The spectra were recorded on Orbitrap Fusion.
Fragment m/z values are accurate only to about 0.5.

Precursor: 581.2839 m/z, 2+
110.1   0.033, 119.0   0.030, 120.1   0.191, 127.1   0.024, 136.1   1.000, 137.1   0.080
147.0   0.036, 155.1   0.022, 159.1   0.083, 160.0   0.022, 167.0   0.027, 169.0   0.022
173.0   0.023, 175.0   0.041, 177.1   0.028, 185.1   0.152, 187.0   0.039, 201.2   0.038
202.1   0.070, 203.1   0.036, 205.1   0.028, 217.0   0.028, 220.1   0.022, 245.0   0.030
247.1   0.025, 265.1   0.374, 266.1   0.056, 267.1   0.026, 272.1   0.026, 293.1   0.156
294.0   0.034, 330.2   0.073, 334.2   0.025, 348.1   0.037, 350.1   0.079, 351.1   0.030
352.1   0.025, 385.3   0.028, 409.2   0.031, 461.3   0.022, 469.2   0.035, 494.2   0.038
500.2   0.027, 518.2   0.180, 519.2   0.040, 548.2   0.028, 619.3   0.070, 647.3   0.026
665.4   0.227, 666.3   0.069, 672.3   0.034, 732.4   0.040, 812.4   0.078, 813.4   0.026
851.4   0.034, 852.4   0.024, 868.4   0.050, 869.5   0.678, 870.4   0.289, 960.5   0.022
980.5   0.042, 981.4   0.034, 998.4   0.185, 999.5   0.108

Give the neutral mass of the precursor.
In daltons, 1160.553, from (m/z − 1.00728) × 2.

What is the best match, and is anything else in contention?
YEGFFGLYR[Label:13C(6)15N(4)] (very strong, 99%)

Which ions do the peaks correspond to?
{"y1 +R[Label:13C(6)15N(4)]": 185.1, "y2 +Y": 348.1, "y3 +L": 461.3, "y4 +G": 518.2, "y5 +F": 665.4, "y6 +F": 812.4, "y7 +G": 869.5, "y8 +E": 998.4, "b2 +YE": 293.1, "b3 +G": 350.1, "y1-18": 167.0, "y2-18": 330.2, "y5-18": 647.3, "y7-18": 851.4, "y8-18": 980.5, "a2": 265.1, "a4": 469.2, "Imm-F": 120.1, "y4 M+1": 519.2, "y5 M+1": 666.3, "y6 M+1": 813.4, "y7 M+1": 870.4, "y8 M+1": 999.5}

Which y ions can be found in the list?
y1, y2, y3, y4, y5, y6, y7 and y8.